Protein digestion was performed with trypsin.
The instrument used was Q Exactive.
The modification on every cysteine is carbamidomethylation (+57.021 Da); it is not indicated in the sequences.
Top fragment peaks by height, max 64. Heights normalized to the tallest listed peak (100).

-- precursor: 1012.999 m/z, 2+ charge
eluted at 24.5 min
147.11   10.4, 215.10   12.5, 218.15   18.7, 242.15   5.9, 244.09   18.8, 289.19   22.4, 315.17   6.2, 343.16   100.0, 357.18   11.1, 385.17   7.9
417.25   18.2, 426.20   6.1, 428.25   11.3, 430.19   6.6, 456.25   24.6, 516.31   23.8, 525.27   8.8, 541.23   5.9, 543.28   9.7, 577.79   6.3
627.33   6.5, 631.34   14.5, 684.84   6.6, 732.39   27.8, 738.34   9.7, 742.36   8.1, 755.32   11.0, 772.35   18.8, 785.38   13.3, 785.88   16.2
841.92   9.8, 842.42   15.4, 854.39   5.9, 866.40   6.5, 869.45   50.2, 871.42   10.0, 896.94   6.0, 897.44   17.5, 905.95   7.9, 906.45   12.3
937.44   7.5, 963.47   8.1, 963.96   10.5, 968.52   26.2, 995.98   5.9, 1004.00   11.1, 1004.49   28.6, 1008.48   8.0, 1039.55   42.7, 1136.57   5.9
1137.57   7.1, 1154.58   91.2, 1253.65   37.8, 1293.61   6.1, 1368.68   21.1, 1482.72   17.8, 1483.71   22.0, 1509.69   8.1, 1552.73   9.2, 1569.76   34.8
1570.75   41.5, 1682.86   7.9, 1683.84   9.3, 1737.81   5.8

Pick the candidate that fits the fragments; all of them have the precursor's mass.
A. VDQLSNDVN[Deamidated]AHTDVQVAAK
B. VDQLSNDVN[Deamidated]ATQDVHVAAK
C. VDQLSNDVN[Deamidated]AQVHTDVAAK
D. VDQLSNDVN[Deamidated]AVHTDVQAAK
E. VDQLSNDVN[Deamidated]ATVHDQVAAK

Choice D, VDQLSNDVN[Deamidated]AVHTDVQAAK.

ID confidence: 0.99
Marked peaks: 147.11 is y1 | 215.10 is b2 | 218.15 is y2 | 242.15 is internal QL | 244.09 is internal DQ | 289.19 is y3 | 315.17 is a3 | 343.16 is b3 | 357.18 is internal DQL | 417.25 is y4 | 428.25 is a4 | 430.19 is internal LSND | 456.25 is b4 | 516.31 is y5 | 525.27 is b5-H2O | 543.28 is b5 | 577.79 is y11++ | 627.33 is y12++ | 631.34 is y6 | 684.84 is y13++ | 732.39 is y7 | 772.35 is b7 | 785.38 is y15++ | 785.88 is y15++ 13C | 841.92 is y16++ | 842.42 is y16++ 13C | 854.39 is b8-NH3 | 869.45 is y8 | 871.42 is b8 | 896.94 is y17-H2O++ | 897.44 is y17-NH3++ | 905.95 is y17++ | 906.45 is y17++ 13C | 963.47 is y18++ | 963.96 is y18++ 13C | 968.52 is y9 | 1004.00 is parent-H2O++ | 1004.49 is parent-NH3++ | 1039.55 is y10 | 1136.57 is y11-H2O | 1137.57 is y11-H2O 13C | 1154.58 is y11 | 1253.65 is y12 | 1293.61 is b12 | 1368.68 is y13 | 1482.72 is y14 | 1483.71 is y14 13C | 1509.69 is b14 | 1552.73 is y15-NH3 | 1569.76 is y15 | 1570.75 is y15 13C